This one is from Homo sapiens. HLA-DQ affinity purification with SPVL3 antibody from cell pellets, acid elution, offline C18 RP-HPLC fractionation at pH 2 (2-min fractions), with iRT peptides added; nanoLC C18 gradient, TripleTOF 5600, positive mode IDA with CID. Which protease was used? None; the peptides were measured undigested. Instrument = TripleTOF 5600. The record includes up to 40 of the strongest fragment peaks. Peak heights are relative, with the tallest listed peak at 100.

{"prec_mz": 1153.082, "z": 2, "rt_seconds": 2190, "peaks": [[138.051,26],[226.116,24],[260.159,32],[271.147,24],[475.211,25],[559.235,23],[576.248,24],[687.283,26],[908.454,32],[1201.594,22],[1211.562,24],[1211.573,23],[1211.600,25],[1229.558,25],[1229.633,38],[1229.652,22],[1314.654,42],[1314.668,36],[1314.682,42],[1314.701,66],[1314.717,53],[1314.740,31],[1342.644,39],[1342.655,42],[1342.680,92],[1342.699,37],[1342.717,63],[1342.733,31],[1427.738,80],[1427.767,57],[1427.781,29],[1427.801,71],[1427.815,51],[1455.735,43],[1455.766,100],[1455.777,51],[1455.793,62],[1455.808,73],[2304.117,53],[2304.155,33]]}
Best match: GPSGPQLRDFSSIIQTCSGNIQ
Confidence in the match: low, 60%
Other contenders: anything else [low, 40%]
Fragment matches: y2 260.159 | b9 908.454 | b12 1229.558 | b13 1342.680 | b14 1455.766 | b12-18 1211.573 | a12 1201.594 | a13 1314.668 | a14 1427.767